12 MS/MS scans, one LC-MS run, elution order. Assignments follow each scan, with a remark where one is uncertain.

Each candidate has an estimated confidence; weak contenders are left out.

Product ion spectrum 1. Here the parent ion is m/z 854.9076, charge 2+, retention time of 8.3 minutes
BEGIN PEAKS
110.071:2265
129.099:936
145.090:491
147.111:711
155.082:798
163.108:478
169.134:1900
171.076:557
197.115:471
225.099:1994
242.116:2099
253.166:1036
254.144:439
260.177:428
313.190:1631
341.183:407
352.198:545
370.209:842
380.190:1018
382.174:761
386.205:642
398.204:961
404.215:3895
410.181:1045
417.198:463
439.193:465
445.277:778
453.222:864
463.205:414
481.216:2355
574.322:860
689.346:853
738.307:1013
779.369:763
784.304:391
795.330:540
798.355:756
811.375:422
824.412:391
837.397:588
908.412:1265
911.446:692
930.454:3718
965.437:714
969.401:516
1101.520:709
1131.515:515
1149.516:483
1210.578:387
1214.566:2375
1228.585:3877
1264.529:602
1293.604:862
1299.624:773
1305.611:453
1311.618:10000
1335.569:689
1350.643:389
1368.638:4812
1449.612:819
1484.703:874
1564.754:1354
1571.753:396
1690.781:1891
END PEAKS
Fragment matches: 147.11 -> y1; 382.17 -> b3; 445.28 -> y4; 574.32 -> y5; 689.35 -> y6; 1264.53 -> b11; 1449.61 -> b13
Best match: SFFKN[-17.0265]LENGDENAIK (confidence 0.10) / SFFKNLEN[-17.0265]GDENAIK (confidence 0.10)
Precursor neutral mass: 1707.801 Da

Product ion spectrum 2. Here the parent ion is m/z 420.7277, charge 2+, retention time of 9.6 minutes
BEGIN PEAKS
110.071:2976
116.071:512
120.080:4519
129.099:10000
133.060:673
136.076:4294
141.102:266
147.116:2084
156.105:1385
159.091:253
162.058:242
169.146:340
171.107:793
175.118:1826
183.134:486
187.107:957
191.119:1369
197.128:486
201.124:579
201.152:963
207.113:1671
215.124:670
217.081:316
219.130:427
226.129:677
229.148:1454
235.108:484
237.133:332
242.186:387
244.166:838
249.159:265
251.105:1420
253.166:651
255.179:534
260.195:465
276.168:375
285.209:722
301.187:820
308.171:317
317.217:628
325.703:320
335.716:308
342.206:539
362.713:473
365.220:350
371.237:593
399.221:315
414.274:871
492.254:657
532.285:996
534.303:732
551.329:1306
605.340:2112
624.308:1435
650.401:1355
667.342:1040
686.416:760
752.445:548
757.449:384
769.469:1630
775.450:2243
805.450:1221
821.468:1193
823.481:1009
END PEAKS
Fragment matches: 116.07 -> y1; 136.08 -> imm(Y); 207.11 -> a2; 235.11 -> b2; 371.24 -> y3; 534.30 -> y4; 605.34 -> y5
Best match: AYAYVRP picked at isotope +1 (confidence 0.60)
Precursor neutral mass: 839.441 Da (M+1 peak)

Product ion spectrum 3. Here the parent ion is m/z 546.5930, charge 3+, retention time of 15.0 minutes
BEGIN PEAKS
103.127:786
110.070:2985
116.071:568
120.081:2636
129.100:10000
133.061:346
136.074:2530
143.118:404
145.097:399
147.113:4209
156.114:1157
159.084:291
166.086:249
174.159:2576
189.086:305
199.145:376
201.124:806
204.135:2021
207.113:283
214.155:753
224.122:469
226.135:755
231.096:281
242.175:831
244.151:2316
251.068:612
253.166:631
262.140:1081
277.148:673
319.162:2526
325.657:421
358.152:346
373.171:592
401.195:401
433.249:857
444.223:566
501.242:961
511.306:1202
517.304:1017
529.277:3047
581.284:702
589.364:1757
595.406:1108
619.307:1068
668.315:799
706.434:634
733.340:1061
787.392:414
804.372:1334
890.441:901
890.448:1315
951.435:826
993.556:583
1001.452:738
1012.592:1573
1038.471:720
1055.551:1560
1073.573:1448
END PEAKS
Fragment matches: 110.07 -> imm(H); 120.08 -> imm(F); 136.07 -> imm(Y); 147.11 -> y1; 214.16 -> a2; 262.14 -> y2; 358.15 -> YGH internal; 373.17 -> y3-H2O; 444.22 -> b4-H2O; 581.28 -> b5-H2O; 668.32 -> b6-H2O; 733.34 -> y6; 804.37 -> y7; 951.44 -> y8; 1001.45 -> b9-NH3; 1038.47 -> y9
Best match: QLYGHSFANVEEDK picked at isotope +1 (confidence 0.90)
Modifications: none
Formula: C72H105N19O25
Precursor neutral mass: 1636.757 Da (M+1 peak)

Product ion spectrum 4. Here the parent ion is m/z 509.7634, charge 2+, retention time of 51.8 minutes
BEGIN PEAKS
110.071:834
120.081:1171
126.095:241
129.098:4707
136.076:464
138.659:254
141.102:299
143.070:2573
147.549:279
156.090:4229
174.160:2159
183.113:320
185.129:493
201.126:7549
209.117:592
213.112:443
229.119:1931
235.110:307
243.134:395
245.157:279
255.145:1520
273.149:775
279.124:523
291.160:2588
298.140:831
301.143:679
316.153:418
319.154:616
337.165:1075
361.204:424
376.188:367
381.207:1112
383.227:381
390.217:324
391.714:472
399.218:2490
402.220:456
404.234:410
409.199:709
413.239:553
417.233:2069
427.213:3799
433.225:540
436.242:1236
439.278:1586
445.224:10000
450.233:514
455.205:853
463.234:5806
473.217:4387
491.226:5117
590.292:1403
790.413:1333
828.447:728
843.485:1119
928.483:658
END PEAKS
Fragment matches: 110.07 -> imm(H); 120.08 -> imm(F); 201.13 -> a2; 229.12 -> b2; 255.15 -> y2; 298.14 -> b3-H2O; 316.15 -> b3; 402.22 -> y3; 590.29 -> y5; 790.41 -> y7
Best match: DLSLSTFVH (confidence 0.60)
Precursor neutral mass: 1017.512 Da

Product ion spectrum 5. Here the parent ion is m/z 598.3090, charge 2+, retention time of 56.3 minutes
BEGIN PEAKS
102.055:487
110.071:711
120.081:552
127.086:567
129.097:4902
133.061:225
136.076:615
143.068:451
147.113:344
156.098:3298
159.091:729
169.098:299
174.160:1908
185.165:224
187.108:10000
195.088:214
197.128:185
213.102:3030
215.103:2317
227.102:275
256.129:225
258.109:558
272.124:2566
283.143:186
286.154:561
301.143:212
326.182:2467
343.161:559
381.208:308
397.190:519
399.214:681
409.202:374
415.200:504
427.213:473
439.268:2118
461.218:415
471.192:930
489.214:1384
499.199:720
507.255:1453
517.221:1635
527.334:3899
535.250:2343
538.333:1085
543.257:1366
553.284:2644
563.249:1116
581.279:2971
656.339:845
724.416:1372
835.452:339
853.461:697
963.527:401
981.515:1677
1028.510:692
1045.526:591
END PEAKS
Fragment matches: 102.06 -> imm(E); 110.07 -> imm(H); 159.09 -> imm(W); 187.11 -> a2; 195.09 -> y2-H2O; 213.10 -> y2; 215.10 -> b2; 258.11 -> GAE internal; 272.12 -> b3; 286.15 -> WV internal; 326.18 -> y3; 343.16 -> b4; 397.19 -> EWV-H2O internal; 415.20 -> EWV internal; 439.27 -> y4; 538.33 -> y5; 724.42 -> y6; 835.45 -> y7-H2O; 853.46 -> y7; 981.52 -> y9
Best match: DVGAEWVILGH (confidence 0.99)
Modifications: none
Formula: C55H82N14O16
Error: +0.1 ppm
Precursor neutral mass: 1194.603 Da

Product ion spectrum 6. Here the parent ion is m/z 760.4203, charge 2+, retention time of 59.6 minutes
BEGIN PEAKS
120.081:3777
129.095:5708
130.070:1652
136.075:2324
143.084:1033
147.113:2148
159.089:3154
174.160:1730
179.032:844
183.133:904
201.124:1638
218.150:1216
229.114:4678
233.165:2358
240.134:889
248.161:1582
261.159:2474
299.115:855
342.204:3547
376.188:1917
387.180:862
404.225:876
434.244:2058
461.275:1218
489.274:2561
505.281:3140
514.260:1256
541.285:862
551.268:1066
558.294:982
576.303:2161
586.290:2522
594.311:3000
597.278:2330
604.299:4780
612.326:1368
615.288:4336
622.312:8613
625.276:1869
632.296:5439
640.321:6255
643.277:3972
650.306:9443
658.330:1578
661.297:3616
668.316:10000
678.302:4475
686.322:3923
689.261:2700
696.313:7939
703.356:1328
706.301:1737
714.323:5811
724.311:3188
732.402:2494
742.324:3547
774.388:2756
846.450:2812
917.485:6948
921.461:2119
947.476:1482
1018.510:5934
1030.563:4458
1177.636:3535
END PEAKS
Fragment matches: 120.08 -> imm(F); 147.11 -> y1; 201.12 -> a2; 229.11 -> b2; 248.16 -> y2; 342.20 -> b3; 376.19 -> DIF internal; 434.24 -> y3; 461.28 -> a4; 489.27 -> b4; 505.28 -> y4; 732.40 -> y7; 846.45 -> y8; 917.49 -> y9; 1030.56 -> y10; 1177.64 -> y11
Best match: IDIFIANAGVAWTK picked at isotope +1 (confidence 0.99)
Modifications: none
Formula: C72H111N17O19
Precursor neutral mass: 1518.826 Da (M+1 peak)

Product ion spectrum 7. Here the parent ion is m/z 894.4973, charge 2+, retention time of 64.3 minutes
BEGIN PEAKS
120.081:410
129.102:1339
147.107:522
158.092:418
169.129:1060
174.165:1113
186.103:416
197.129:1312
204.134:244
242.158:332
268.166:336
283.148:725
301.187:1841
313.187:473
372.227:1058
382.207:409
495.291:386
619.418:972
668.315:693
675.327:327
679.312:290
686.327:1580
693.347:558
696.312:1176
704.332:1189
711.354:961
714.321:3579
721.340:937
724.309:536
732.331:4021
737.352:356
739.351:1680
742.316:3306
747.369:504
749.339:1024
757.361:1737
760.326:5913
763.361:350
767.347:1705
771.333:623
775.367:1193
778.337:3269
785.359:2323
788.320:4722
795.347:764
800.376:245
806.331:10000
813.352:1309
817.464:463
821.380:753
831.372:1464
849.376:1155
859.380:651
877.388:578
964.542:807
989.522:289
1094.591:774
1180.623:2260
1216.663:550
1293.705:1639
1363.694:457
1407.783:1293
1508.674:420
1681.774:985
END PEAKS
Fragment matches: 120.08 -> imm(F); 129.10 -> y1-H2O; 158.09 -> a2; 382.21 -> b4; 495.29 -> b5; 817.46 -> y8; 964.54 -> y9; 1180.62 -> y11; 1293.71 -> y12
Best match: NAPVLLSEFTGSAQILK (confidence 0.60)
Precursor neutral mass: 1786.980 Da

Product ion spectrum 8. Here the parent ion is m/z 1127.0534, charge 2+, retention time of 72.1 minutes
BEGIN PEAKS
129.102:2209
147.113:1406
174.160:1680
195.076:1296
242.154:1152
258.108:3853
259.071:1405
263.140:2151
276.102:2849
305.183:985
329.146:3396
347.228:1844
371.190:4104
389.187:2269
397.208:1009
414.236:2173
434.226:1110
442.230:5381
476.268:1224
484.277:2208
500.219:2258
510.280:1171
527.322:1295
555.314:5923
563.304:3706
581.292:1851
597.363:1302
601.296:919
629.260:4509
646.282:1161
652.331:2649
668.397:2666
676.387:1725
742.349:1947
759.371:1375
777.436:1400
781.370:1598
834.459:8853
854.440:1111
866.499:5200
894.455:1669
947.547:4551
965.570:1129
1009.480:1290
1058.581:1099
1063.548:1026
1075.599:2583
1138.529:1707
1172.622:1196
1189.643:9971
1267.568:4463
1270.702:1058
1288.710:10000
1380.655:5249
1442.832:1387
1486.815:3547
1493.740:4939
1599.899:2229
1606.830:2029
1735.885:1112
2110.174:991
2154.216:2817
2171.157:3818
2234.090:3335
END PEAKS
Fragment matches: 129.10 -> y1-H2O; 147.11 -> y1; 259.07 -> b2-NH3; 276.10 -> b2; 305.18 -> y3; 389.19 -> b3; 434.23 -> y4; 484.28 -> IQEI internal; 500.22 -> b4-NH3; 581.29 -> y5; 629.26 -> b5-NH3; 646.28 -> b5; 652.33 -> y6; 742.35 -> b6-NH3; 759.37 -> b6; 781.37 -> y7; 854.44 -> b7-H2O; 894.46 -> y8; 1009.48 -> y9; 1138.53 -> y10; 1267.57 -> y11; 1380.66 -> y12; 1493.74 -> y13; 1606.83 -> y14; 1735.89 -> y15
Best match: QM[+15.9949]IQEIIIEEDLEAFEASK picked at isotope +1 (confidence 0.99)
Modifications: oxidation on M2
Formula: C98H158N22O36S
Precursor neutral mass: 2252.092 Da (M+1 peak)

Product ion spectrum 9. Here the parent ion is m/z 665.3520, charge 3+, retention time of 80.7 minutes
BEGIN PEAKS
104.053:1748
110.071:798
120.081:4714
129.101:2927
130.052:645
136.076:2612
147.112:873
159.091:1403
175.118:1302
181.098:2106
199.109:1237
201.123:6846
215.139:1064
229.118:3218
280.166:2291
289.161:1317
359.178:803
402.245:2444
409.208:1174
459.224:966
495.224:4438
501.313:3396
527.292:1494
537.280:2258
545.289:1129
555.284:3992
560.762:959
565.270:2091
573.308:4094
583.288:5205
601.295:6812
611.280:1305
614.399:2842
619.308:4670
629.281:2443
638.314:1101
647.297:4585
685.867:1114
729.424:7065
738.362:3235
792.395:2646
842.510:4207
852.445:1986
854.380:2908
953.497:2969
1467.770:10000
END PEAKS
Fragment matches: 104.05 -> imm(M); 175.12 -> y1; 201.12 -> a2; 229.12 -> b2; 289.16 -> y2; 402.25 -> y3; 409.21 -> b4-H2O; 501.31 -> y4; 614.40 -> y5; 729.42 -> y6; 842.51 -> y7; 1467.77 -> y13
Best match: DIPTVPPANDMLDIVLNR picked at isotope +1 (confidence 0.99)
Modifications: none
Formula: C87H145N23O28S
Precursor neutral mass: 1993.034 Da (M+1 peak)

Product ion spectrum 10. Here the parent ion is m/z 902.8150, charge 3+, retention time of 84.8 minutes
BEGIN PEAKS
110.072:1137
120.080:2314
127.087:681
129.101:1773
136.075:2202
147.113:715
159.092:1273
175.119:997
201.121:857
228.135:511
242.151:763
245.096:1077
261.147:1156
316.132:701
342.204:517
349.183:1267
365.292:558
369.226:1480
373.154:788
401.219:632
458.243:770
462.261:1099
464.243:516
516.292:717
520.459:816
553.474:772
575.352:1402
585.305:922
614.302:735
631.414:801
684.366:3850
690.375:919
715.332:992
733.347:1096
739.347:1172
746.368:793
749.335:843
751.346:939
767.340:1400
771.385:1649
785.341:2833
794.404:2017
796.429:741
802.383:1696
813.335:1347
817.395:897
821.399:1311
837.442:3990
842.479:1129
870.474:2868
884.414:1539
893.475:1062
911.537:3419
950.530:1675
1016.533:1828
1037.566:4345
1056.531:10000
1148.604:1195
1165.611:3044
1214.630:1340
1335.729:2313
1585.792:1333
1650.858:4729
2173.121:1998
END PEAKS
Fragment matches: 120.08 -> imm(F); 175.12 -> y1; 242.15 -> LQ internal; 342.20 -> ELV internal; 349.18 -> y3; 462.26 -> y4; 464.24 -> b9^2+; 575.35 -> y5; 585.31 -> b5; 684.37 -> b6; 690.38 -> y6; 771.39 -> b7; 837.44 -> y7; 870.47 -> b8; 950.53 -> y8; 1037.57 -> y9; 1056.53 -> b10; 1148.60 -> y10-NH3; 1165.61 -> y10
Best match: RADELVSVGEPMAALQSLFDLLSSR picked at isotope +2 (confidence 0.90)
Modifications: none
Formula: C117H194N32O39S
Precursor neutral mass: 2705.423 Da (M+2 peak)

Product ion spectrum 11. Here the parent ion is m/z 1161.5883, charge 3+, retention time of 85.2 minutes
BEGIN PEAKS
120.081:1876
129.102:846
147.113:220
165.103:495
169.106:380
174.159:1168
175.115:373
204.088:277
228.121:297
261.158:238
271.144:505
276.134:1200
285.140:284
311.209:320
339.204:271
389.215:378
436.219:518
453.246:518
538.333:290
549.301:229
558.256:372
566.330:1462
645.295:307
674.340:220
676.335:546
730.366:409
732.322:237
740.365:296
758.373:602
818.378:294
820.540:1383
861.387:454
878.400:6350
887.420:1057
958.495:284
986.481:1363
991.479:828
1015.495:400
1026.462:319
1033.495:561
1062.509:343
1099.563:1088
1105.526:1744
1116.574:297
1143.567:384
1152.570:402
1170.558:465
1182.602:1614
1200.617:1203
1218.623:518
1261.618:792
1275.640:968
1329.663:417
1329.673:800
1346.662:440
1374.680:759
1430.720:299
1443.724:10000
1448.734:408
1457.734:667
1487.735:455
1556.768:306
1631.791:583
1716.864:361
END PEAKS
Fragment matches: 120.08 -> imm(F); 276.13 -> b2; 339.20 -> GIPA internal; 389.22 -> y3; 453.25 -> PAGIN internal; 558.26 -> PPDFT internal; 566.33 -> PAGINI internal; 732.32 -> b6; 861.39 -> y7-NH3; 878.40 -> y7; 991.48 -> y8; 1015.50 -> b9-H2O; 1033.50 -> b9; 1105.53 -> y9; 1200.62 -> y10-H2O; 1218.62 -> y10; 1261.62 -> b11; 1275.64 -> y11; 1329.66 -> y12-NH3; 1346.66 -> y12; 1374.68 -> b12; 1443.72 -> y13; 1448.73 -> y27^2+; 1457.73 -> b13-H2O
Best match: FQPPDFTSIEVLTFTGSGIPAGINIPNYDDVR picked at isotope +2 (confidence 0.90)
Modifications: none
Formula: C159H238N38O50
Precursor neutral mass: 3481.743 Da (M+2 peak)

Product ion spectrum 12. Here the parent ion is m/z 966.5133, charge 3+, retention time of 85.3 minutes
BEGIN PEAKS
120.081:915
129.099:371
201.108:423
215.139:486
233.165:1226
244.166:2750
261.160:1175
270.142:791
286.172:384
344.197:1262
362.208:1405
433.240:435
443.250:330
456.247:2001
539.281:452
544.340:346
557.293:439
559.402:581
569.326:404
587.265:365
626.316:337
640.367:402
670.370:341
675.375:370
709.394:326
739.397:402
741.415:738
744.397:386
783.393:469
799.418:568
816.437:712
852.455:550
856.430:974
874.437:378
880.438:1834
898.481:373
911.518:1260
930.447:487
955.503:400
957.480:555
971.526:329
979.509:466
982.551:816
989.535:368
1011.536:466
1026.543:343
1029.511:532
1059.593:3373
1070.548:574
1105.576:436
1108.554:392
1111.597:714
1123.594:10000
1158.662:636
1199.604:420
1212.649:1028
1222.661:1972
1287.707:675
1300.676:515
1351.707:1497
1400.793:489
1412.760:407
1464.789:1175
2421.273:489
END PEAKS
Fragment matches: 670.37 -> y5; 739.40 -> b8-H2O; 741.42 -> b14^2+; 1070.55 -> y19^2+; 1105.58 -> b22-NH3^2+; 1199.60 -> y11-H2O; 1212.65 -> b12; 1351.71 -> b13-NH3; 1464.79 -> b14-NH3
Best match: TSGGLVLEEGRLRLTPSASSQSSIWHK picked at isotope +1 (confidence 0.55)
Precursor neutral mass: 2896.518 Da (M+1 peak)

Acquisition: Digestion enzyme: trypsin.